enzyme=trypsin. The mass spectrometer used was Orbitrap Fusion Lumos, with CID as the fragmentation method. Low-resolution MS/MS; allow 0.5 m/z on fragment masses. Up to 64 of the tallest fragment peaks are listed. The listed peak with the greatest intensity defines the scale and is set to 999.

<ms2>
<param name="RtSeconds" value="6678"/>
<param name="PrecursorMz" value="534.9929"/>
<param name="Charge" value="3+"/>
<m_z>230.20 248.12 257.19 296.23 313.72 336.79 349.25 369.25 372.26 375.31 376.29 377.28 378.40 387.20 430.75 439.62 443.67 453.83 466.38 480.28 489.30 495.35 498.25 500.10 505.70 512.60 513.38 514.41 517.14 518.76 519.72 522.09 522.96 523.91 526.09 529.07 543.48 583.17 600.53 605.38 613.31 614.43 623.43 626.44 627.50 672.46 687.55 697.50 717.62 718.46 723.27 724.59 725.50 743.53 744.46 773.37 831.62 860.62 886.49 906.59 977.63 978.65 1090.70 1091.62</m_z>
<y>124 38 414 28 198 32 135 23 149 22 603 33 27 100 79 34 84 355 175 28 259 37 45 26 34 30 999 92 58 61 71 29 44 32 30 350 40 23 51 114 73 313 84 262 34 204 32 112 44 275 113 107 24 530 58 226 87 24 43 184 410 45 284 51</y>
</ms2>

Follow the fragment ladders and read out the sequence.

Precursor neutral mass is 1601.957 Da (m/z 534.9929, charge state 3+).

y series, read from the C-terminus, beginning at water plus a proton (19.018):
y1 376.29: +357.27 = K(+229.16)
y2 513.38: +137.09 = H
y3 626.44: +113.06 = L/I
y4 697.50: +71.06 = A
y5 860.62: +163.12 = Y
Mass difference, last y ion to MH+: 742.34 = a gap, perhaps K(+229.16) + R, after taking off the terminal +229.16

b ladder as read from the N-terminus, with a proton (1.007) as the base:
b? 543.48: +542.47 = an unresolved gap
b? 672.46: +128.98 = E
b? 743.53: +71.07 = A
b? 906.59: +163.06 = Y
b? 977.63: +71.04 = A
b? 1090.70: +113.07 = L/I
Last b ion to MH+ minus water: 494.25 = a gap, perhaps H + K(+229.16)

Partial sequence: [542.47 Da]EAYALHK[+229.1629]. Leu and Ile weigh the same, so both are written L.

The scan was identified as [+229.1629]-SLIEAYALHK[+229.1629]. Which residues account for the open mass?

542.47 Da is [+229.1629]-SLI, whose residues add up to 542.363.
Peptide mass: 1601.955 Da (calculated).

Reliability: very strong, 99%
Ions assigned: [(257.19, "y2++"), (313.72, "y3++"), (349.25, "y4++"), (372.26, "b5++"), (376.29, "y1+"), (377.28, "y1+ isotope"), (430.75, "y5++"), (453.83, "b6++"), (466.38, "y6++"), (480.28, "b7-H2O++"), (489.30, "b7++"), (495.35, "y2-H2O+"), (513.38, "y2+"), (514.41, "y2+ isotope"), (529.07, "prec-H2O+++"), (543.48, "b3+"), (605.38, "b9-H2O++"), (614.43, "b9++"), (626.44, "y3+"), (627.50, "y3+ isotope"), (672.46, "b4+"), (697.50, "y4+"), (743.53, "b5+"), (744.46, "b5+ isotope"), (860.62, "y5+"), (906.59, "b6+"), (977.63, "b7+"), (978.65, "b7+ isotope"), (1090.70, "b8+"), (1091.62, "b8+ isotope")]